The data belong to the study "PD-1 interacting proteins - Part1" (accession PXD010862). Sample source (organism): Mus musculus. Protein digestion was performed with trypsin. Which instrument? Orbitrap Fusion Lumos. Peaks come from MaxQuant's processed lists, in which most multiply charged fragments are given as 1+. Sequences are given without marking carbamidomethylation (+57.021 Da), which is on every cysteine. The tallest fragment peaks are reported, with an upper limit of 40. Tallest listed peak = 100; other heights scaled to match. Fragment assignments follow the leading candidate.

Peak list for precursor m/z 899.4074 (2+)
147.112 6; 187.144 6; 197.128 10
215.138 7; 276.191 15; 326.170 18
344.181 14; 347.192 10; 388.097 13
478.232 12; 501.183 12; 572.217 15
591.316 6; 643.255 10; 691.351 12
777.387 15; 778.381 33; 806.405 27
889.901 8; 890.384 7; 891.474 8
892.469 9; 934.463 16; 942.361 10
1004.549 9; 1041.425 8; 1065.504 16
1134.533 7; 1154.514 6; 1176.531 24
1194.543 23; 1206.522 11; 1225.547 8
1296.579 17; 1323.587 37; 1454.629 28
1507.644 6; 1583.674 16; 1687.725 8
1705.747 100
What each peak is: 147.112 y1 +K | 347.192 y3 +AE | 478.232 y4 +M | 591.316 y5 +L | 806.405 y7 +SQ | 934.463 y8 +Q | 1065.504 y9 +M | 1194.543 y10 +T(fo) | 1323.587 y11 +E | 1454.629 y12 +M | 1583.674 y13 +E | 215.138 b2 +LT | 344.181 b3 +E | 1176.531 y10-H2O | 197.128 b2-H2O | 326.170 b3-H2O | 187.144 a2
Leading candidate: LTEMET(fo)MQSQLMAEK (90%)
Modified residues: formylation on T6; Formula: C73H124N18O28S3; Mass error: +0.4 ppm; Bond coverage: 11 of 14; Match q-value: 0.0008; Protein's organism: Mus musculus; Precursor neutral mass: 1796.800 Da; Residues the ladder does not order: L1-T2, S9-Q10, A13-E14